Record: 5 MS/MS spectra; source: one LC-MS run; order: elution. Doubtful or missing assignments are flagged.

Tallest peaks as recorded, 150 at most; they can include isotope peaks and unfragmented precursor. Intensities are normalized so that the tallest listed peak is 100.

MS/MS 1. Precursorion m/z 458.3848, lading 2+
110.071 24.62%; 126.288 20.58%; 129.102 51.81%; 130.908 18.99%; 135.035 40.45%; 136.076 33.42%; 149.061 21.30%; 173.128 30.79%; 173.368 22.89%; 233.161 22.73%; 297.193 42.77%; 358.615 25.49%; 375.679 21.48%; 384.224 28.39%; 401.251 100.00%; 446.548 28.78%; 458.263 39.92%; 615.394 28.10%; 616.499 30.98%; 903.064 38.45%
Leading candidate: none found

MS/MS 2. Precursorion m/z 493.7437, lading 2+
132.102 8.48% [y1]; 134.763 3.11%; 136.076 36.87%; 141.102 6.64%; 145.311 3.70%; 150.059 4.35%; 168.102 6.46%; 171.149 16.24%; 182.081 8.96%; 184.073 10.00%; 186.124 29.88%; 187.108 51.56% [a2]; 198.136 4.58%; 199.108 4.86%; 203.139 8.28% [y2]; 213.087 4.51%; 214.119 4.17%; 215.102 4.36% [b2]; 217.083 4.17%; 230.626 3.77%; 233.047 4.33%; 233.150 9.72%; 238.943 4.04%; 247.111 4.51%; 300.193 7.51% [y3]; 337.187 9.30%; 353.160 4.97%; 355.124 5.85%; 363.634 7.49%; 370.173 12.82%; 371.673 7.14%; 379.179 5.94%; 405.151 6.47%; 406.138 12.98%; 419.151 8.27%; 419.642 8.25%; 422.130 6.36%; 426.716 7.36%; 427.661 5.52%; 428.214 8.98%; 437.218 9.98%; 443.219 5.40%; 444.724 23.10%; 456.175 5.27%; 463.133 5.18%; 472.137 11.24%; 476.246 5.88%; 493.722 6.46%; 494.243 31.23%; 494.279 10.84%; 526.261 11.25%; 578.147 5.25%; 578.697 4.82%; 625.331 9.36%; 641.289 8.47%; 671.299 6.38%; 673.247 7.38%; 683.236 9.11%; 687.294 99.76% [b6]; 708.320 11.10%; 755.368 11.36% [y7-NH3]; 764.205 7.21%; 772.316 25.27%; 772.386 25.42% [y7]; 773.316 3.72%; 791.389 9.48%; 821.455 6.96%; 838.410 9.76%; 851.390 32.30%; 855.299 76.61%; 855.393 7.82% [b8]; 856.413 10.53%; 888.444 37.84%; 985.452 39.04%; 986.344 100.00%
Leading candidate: DVDKDNPAL (prob. 0.50)

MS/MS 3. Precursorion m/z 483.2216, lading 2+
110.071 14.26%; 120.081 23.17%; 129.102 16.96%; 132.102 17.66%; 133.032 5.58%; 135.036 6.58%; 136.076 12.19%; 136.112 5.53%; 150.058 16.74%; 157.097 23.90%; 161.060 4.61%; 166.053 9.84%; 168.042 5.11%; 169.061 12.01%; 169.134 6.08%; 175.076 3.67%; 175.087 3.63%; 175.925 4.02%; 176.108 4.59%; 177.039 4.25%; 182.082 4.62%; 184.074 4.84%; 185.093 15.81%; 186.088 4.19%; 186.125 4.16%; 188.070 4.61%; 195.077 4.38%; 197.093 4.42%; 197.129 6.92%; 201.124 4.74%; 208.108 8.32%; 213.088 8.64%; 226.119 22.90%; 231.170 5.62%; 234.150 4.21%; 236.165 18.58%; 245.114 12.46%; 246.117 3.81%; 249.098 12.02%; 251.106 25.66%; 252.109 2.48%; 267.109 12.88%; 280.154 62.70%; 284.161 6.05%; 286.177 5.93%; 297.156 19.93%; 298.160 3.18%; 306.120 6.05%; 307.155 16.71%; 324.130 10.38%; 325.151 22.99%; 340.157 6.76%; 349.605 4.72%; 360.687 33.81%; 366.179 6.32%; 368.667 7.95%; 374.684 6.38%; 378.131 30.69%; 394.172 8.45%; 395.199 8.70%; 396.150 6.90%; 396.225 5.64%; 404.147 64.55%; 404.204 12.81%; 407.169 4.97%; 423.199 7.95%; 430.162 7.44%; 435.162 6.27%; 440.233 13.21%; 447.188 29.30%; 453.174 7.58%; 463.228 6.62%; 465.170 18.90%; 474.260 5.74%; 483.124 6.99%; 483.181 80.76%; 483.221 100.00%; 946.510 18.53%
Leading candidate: not identified

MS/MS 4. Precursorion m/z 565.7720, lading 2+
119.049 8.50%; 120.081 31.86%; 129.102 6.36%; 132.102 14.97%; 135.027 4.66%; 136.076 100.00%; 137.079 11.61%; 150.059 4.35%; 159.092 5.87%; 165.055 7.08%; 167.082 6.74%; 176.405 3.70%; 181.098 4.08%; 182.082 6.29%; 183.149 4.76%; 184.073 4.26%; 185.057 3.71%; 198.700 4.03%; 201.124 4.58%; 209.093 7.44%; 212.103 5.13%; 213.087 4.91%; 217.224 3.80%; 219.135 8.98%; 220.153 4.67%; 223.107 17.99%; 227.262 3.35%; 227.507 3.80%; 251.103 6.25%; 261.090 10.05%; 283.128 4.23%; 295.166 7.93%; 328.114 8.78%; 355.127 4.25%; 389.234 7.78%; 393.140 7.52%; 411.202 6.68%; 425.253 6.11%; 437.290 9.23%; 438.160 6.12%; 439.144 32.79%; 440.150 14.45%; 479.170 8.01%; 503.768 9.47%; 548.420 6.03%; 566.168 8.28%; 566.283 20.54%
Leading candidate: none found

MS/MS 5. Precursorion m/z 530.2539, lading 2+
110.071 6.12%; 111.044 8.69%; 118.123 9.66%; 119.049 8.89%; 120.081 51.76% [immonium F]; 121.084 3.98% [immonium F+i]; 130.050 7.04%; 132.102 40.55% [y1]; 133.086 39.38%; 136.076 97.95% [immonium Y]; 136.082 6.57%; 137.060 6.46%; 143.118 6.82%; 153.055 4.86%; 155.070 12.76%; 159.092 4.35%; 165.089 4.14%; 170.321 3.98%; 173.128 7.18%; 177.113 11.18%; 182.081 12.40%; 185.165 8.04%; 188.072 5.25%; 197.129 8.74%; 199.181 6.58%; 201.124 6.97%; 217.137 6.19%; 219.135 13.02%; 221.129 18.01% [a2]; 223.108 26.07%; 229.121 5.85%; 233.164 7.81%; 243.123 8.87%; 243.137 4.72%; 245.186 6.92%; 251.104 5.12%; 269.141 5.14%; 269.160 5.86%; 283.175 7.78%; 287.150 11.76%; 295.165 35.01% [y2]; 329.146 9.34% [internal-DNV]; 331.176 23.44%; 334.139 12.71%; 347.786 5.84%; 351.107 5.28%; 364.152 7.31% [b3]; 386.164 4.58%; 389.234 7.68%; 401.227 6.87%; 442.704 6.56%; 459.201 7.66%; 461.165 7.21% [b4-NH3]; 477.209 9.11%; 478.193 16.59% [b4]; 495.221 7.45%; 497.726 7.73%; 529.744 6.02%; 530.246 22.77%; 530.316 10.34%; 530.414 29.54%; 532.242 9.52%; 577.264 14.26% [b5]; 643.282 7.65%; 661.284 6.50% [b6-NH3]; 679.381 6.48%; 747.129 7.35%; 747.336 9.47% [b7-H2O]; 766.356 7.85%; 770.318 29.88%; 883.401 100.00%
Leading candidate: TFDNVTSYL (prob. 0.85)
Modifications: none
Formula: C48H70N10O17
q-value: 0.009
Species: Homo sapiens

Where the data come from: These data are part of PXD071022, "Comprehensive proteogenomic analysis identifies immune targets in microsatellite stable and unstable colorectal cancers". Sample: Homo sapiens. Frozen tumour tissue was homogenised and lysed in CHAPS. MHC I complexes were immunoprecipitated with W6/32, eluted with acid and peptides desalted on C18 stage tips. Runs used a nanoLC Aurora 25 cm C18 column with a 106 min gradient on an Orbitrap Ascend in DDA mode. The sample: material: primary tumor tissue (rectum); clinical group: rectum adenocarcinoma; extract: HLA class I peptides (W6/32 immunoprecipitation). The peptides were not produced by a protease digestion step. Note that the instrument was Orbitrap Ascend.